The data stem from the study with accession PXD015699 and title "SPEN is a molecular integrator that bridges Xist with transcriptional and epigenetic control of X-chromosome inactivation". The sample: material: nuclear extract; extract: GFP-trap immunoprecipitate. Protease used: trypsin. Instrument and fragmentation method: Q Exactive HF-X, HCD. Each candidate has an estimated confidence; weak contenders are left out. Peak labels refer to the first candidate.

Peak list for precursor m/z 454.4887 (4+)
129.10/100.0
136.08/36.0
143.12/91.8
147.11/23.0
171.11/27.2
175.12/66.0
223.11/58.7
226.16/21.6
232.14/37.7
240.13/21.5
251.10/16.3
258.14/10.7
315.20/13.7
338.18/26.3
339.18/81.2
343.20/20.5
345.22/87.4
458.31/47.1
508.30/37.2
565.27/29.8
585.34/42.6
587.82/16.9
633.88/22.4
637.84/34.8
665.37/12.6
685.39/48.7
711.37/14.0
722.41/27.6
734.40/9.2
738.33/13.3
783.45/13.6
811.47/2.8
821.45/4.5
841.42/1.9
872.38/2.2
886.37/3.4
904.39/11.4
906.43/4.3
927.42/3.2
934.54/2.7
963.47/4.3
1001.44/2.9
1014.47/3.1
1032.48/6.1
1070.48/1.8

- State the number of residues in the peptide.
  The peptide has 16 residues.

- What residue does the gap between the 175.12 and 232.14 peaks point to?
  The observed gap, 57.02, agrees with the residue mass of glycine (G), 57.02.

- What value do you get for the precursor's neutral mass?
  (m/z − 1.00728) × 4 = 1813.926 Da.

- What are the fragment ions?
  175.12: y1 +R
232.14: y2 +G
345.22: y3 +L
458.31: y4 +I
783.45: y7 +PPM
258.14: b2 +KE
904.39: b8
1032.48: b9 +K
565.27: b10++ +P
240.13: b2-H2O
886.37: b8-H2O
1014.47: b9-H2O

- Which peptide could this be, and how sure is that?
  KEISDDSEKPPMILGR (99%)